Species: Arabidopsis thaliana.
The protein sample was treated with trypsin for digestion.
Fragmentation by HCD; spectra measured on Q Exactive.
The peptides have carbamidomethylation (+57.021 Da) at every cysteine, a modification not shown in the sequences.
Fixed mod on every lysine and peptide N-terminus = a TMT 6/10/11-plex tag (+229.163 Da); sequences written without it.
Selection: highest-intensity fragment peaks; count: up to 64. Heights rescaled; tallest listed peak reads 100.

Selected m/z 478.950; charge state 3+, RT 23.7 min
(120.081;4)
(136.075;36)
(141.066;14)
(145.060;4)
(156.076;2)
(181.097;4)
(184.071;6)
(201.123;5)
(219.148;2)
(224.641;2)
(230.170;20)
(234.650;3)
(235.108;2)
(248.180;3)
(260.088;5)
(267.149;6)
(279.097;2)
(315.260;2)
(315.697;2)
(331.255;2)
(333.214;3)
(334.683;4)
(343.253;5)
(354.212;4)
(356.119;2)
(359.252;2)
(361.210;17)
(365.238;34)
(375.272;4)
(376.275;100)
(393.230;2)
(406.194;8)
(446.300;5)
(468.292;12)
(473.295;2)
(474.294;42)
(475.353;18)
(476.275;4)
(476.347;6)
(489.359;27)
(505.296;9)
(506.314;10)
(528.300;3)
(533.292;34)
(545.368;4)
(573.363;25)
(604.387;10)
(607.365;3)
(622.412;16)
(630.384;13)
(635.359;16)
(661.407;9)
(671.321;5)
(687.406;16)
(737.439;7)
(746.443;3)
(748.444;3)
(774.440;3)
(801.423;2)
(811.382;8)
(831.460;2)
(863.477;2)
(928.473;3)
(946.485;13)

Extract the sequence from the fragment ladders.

The precursor's neutral mass is 1433.828 Da, given m/z 478.950 and charge 3+.

Reading from the C-terminal end, the y series starts at water plus a proton (19.018):
y1 376.275: +357.257 = K(+229.16)
y2 489.359: +113.084 = L/I
y3 604.387: +115.028 = D
y4 661.407: +57.020 = G
y5 748.444: +87.037 = S
Delta mass, final y ion to intact peptide (MH+): 686.39 = a gap of unknown composition

b-ion ladder, read starting at the N-terminus, from a single proton (1.007):
b1 361.210: +360.203 = M with the terminal +229.16
b2 474.294: +113.084 = L/I
b3 573.363: +99.069 = V
b4 630.384: +57.021 = G
b5 687.406: +57.022 = G
b6 774.440: +87.034 = S
b7 831.460: +57.020 = G
b8 946.485: +115.025 = D
From the last b ion to the whole peptide (MH+, less water): 470.34 = possibly K(+229.16) + L/I (order not shown)

Peptide: MLVGGSGDIK | calculated mass: 1433.832 Da. The ladders do not distinguish L from I.

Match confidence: 99%
Peak annotations:
  145.060 internal-GS
  230.170 whole tag
  260.088 internal-SGD
  333.214 a1
  359.252 y1-NH3
  361.210 b1
  376.275 y1
  446.300 a2
  474.294 b2
  489.359 y2
  545.368 a3
  573.363 b3
  604.387 y3
  630.384 b4
  661.407 y4
  687.406 b5
  746.443 a6
  748.444 y5
  774.440 b6
  831.460 b7
  928.473 b8-H2O
  946.485 b8